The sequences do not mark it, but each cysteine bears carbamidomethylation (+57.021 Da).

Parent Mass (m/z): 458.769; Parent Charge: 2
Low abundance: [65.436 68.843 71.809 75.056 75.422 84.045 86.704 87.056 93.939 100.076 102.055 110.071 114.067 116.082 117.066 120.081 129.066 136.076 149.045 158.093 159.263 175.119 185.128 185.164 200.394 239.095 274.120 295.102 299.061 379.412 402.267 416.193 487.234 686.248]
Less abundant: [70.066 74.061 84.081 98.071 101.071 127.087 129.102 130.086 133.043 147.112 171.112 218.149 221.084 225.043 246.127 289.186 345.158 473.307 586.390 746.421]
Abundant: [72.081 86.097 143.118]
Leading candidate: AVCLALAAK - secure, 99%
Elemental formula: C40H73N11O11S | Calculated mass: 915.5212 Da | Bond coverage: 7 of 8 | Protein: 3-oxoacyl-[acyl-carrier-protein] reductase (fabG, E6MHX2) | Species: Pseudoramibacter alactolyticus | Neutral mass: 915.523 Da | Residues whose order the peaks leave open: A1-V2
Identified fragments: 72.081 imm. V | 84.081 imm. K-NH3 | 86.097 imm. L/I | 129.102 y1-H2O+ | 130.086 y1-NH3+ | 133.043 imm. C(cam) | 143.118 a2+ | 147.112 y1+ | 171.112 b2+ | 185.128 int(LA) | 218.149 y2+ | 246.127 int(CL-CO) | 274.120 int(CL) | 289.186 y3+ | 345.158 int(CLA) | 402.267 y4+ | 473.307 y5+ | 586.390 y6+ | 746.421 y7+

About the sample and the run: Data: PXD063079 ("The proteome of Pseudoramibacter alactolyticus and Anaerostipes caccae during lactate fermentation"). The study covers Anaerostipes caccae and Pseudoramibacter alactolyticus. Recorded for this sample: material: cells; time: mid-exponential phase. The proteins were cleaved with trypsin. The measurements used Q Exactive as the mass spectrometer and HCD for fragmentation.